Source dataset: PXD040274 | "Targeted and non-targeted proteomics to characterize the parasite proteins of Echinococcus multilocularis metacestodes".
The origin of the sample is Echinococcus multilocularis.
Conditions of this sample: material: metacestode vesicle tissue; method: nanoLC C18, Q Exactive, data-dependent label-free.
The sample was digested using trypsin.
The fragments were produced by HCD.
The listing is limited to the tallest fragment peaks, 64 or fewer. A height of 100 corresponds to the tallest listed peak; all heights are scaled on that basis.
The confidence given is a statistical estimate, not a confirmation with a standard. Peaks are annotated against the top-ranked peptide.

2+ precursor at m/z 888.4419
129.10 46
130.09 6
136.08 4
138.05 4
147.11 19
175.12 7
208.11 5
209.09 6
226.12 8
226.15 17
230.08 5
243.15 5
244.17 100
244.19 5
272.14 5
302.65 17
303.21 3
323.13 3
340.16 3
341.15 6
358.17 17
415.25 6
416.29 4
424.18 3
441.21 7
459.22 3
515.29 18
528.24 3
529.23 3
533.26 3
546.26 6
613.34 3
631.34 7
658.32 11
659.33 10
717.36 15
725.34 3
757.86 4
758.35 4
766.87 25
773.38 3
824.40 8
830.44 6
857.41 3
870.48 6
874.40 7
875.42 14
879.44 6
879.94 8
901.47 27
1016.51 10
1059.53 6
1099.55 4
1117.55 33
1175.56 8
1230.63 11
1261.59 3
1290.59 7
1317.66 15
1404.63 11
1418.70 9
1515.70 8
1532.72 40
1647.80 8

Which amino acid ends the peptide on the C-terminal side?
Lysine, written K.

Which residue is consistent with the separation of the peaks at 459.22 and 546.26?
Here the gap is 87.04, a match for serine (S) with its residue mass of 87.03.

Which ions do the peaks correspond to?
mz,ion
129.10,y1-H2O
130.09,y1-NH3
147.11,y1
226.12,b2-NH3
226.15,y2-H2O
230.08,internal-ND
243.15,b2
244.17,y2
272.14,internal-DR
340.16,b3-H2O
341.15,b3-NH3
358.17,b3
441.21,b4-H2O
459.22,b4
515.29,y4
528.24,b5-H2O
529.23,b5-NH3
546.26,b5
631.34,a6
659.33,b6
717.36,y6
757.86,b14-H2O^2
758.35,b14-NH3^2
766.87,b14^2
824.40,y15^2
830.44,y7
857.41,b8-H2O
875.42,b8
879.44,precursor-H2O^2
879.94,precursor-NH3^2
901.47,y8
1016.51,y9
1059.53,b10
1099.55,y10-H2O
1117.55,y10
1230.63,y11
1261.59,b12
1317.66,y12
1418.70,y13
1515.70,b14-NH3
1532.72,b14
1647.80,y15

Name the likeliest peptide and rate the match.
KNDTSITDAISDRDPK
P(correct): 99%

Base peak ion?
m/z 244.17 is due to y2, that is, the last 2 residues (PK), charge 1+.

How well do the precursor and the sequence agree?
Taking 888.4421 as the calculated m/z, the error equals -0.3 ppm.

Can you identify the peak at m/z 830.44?
The peak at m/z 830.44 is the ion y7, which here means the last 7 residues (ISDRDPK), charge 1+.